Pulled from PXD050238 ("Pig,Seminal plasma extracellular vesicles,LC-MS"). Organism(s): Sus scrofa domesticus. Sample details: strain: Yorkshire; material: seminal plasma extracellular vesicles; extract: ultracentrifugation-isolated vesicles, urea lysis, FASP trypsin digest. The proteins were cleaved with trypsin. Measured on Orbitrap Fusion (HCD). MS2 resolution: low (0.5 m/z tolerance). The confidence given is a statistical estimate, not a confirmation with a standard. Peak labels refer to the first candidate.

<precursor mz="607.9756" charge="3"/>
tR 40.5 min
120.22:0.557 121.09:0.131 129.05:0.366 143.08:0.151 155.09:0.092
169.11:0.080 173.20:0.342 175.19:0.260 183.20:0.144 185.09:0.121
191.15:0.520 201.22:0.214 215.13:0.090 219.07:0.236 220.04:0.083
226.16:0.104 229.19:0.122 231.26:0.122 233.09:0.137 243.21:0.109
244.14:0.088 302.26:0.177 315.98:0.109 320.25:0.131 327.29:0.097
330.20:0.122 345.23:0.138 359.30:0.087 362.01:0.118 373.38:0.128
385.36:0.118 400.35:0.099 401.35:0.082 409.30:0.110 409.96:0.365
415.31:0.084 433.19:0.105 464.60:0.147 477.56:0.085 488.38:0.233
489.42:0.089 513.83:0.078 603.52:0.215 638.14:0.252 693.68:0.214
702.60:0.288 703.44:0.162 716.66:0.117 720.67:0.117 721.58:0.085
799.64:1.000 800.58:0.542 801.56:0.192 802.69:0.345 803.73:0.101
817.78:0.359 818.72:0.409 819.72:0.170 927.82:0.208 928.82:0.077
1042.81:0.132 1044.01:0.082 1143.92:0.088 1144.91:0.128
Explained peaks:
y7 799.64
imm(F) 120.22
y7 13C 800.58
a2 191.15
y14++ 802.69
y6 or y12++ 702.60
y1 175.19
y11++ 638.14
y4 488.38
y5 603.52
b2-H2O 201.22
y8 927.82
b3-H2O or y5++ 302.26
y8++ 464.60
y9 1042.81
b3 320.25
y7++ 400.35
y4 13C 489.42
y10 1143.92
y3 359.30
y8 13C 928.82
Peptide candidates:
- FATVEMTDKPVDEALR: confident, 99%
Theoretical neutral mass: 1820.8978 Da | Precursor error: +3.9 ppm | Bonds covered: 11 of 15